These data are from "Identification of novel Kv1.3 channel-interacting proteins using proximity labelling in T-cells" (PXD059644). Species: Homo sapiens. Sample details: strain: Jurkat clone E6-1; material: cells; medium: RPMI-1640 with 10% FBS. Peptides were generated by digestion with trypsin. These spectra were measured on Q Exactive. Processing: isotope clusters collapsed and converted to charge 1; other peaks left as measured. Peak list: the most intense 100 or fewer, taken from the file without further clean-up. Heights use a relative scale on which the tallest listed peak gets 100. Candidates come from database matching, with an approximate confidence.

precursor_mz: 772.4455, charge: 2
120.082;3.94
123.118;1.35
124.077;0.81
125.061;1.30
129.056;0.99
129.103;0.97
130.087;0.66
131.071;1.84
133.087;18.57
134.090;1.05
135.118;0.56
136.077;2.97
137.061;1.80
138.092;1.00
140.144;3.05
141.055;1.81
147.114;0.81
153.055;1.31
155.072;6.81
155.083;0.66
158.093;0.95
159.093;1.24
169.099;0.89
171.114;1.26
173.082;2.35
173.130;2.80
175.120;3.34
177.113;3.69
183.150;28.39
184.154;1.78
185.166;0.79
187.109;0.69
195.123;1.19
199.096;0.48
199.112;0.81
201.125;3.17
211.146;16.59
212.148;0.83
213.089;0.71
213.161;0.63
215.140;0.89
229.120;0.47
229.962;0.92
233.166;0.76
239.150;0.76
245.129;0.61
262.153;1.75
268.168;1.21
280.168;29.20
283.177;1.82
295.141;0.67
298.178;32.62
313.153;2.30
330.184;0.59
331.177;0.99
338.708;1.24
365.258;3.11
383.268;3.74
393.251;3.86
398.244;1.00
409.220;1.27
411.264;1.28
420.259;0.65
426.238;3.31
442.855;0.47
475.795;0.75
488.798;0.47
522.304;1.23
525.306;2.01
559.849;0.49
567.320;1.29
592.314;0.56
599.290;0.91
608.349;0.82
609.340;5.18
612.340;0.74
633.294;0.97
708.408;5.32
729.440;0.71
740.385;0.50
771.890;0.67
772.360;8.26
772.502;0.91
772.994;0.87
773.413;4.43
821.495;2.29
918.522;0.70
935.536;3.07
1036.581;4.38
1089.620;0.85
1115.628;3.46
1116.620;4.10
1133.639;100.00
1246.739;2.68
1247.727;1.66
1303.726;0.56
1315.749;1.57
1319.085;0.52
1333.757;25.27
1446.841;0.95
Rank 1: PISIPTNLVSLFSR
ID confidence: very high, 99%
Other contenders: none in contention
Monoisotopic mass: 1542.8770 Da; Share of listed intensity explained: 75%; Cleavages seen: 13 of 13; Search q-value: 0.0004; Taxon: Homo sapiens
Assigned peaks:
y1 175.12
y2 262.15
y3 409.22
y4 522.30
y5 609.34
y6 708.41
y7 821.50
y8 935.54
y9 1036.58
y10 1133.64
y10(2+) 567.32
y12 1333.76
y13 1446.84
b2 211.15
b3 298.18
b4 411.26
y1-17 158.09
y2-17 245.13
y5-17 592.31
y10-18 1115.63
y10-17 1116.62
y12-18 1315.75
b3-18 280.17
b4-18 393.25
a2 183.15
a4 383.27
internal VS-18 169.10
internal IS-28 173.13
internal LV-28 185.17
internal VS 187.11
internal IS 201.13
internal LV 213.16
internal PTN-18 295.14
internal PTN 313.15
internal IPTN 426.24
internal PTNLV 525.31
internal PTNLVS 612.34
imm(F) 120.08
a2 iso1 184.15
b2 iso1 212.15